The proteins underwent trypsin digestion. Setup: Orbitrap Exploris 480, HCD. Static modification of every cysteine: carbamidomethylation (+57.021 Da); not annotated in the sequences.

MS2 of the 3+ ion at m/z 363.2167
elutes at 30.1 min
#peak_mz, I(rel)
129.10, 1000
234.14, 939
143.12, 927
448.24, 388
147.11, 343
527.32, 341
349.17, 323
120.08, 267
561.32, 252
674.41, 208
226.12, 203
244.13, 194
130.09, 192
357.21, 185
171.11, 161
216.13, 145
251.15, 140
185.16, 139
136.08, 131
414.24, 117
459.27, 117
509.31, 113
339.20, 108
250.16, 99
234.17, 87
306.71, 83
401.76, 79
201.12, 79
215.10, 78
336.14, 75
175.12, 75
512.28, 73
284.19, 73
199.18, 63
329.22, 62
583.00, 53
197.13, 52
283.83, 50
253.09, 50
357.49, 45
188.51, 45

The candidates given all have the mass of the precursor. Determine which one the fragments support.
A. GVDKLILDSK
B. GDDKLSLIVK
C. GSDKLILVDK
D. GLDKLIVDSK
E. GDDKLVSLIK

D
b and y ions matched in the spectrum: 3 for A, 1 for B, 1 for C, 11 for D and 1 for E.

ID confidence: 0.99
Annotation: 129.10 y1-H2O, 130.09 y1-NH3, 143.12 a2, 147.11 y1, 171.11 b2, 215.10 VD internal, 216.13 y2-H2O, 234.14 y2, 244.13 DK internal, 349.17 y3, 357.21 precursor-H2O(3+), 401.76 y7(2+), 414.24 b4, 448.24 y4, 459.27 y8(2+), 509.31 b5-H2O, 527.32 b5, 561.32 y5, 674.41 y6